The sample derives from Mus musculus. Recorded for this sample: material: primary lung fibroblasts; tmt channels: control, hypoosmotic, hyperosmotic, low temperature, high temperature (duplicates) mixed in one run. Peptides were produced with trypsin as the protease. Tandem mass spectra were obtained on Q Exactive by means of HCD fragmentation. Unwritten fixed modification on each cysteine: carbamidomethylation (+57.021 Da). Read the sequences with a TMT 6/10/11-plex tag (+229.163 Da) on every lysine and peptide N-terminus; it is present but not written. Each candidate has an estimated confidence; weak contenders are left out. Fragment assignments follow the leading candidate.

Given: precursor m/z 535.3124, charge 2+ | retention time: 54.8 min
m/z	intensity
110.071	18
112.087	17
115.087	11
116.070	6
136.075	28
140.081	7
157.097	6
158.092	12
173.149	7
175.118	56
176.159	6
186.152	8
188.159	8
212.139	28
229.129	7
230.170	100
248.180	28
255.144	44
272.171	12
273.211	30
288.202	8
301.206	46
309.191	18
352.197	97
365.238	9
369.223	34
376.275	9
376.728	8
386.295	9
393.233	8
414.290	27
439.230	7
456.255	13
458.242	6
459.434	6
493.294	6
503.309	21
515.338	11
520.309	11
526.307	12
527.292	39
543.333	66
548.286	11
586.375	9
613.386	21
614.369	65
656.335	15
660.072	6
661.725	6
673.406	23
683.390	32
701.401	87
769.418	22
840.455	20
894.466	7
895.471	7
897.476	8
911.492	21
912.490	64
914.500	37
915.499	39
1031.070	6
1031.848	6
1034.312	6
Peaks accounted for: immonium R-NH3 at 112.087 | y1-NH3 at 158.092 | y1 at 175.118 | whole tag at 230.170 | y2-NH3 at 255.144 | y2 at 272.171 | a1 at 273.211 | b1 at 301.206 | y3-NH3 at 352.197 | y3 at 369.223 | a2 at 386.295 | b2 at 414.290 | y4-NH3 at 439.230 | y4 at 456.255 | a3 at 515.338 | p-H2O^2 at 526.307 | y5 at 527.292 | b3 at 543.333 | a4 at 586.375 | b4 at 614.369 | y6 at 656.335 | a5 at 673.406 | b5-H2O at 683.390 | b5 at 701.401 | y7 at 769.418
Best hit: ALEASPPR
Conf.: 0.99
Modifications: only the fixed ones; Calculated monoisotopic mass: 1068.6130 Da; Mass error: -2.6 ppm; Protein's organism: Mus musculus